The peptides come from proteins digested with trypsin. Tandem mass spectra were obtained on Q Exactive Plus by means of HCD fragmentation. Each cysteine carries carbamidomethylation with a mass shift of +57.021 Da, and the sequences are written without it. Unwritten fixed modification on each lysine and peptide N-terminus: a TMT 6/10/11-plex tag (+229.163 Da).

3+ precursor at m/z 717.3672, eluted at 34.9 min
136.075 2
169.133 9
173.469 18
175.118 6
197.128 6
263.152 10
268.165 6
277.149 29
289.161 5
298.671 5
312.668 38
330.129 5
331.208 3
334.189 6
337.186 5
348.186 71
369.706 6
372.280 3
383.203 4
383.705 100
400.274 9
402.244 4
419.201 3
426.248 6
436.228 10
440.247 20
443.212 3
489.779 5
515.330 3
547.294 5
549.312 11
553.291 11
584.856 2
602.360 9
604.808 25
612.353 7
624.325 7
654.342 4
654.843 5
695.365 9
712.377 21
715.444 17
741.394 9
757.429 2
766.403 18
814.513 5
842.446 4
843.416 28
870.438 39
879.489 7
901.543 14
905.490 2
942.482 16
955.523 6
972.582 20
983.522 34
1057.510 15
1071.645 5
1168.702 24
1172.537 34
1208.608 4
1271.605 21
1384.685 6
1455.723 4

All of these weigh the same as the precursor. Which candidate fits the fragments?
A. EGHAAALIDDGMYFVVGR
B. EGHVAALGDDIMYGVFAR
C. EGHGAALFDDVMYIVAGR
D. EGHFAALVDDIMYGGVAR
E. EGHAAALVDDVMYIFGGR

E. Match counts for b and y ions: 16 for A, 7 for B, 5 for C, 7 for D and 27 for E.

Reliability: secure
What each peak is: imm. Y 136.075, y1+ 175.118, b3++ 277.149, y3+ 289.161, b4++ 312.668, VDD internal 330.129, b5++ 348.186, b6++ 383.705, y4-NH3+ 419.201, y4+ 436.228, b7++ 440.247, LVDD internal 443.212, b8++ 489.779, b9++ 547.294, y5+ 549.312, b3+ 553.291, b10++ 604.808, b4+ 624.325, b11++ 654.342, b11++ 13C 654.843, b5+ 695.365, y6+ 712.377, b6+ 766.403, y7+ 843.416, b7+ 879.489, y8+ 942.482, y9+ 1057.510, y10+ 1172.537, b10+ 1208.608, y11+ 1271.605, y12+ 1384.685, y13+ 1455.723
Further peaks fit a co-eluting peptide: GIPDEELPVASVLSIAGVR (3+, m/z 717.74): y3+ 331.208, b2+ 400.274, y4+ 402.244, y5+ 515.330, y6+ 602.360, b4+ 612.353, y7+ 715.444, b5+ 741.394, y8+ 814.513, b6+ 870.438, y9+ 901.543, y10+ 972.582, b7+ 983.522, y11+ 1071.645, y12+ 1168.702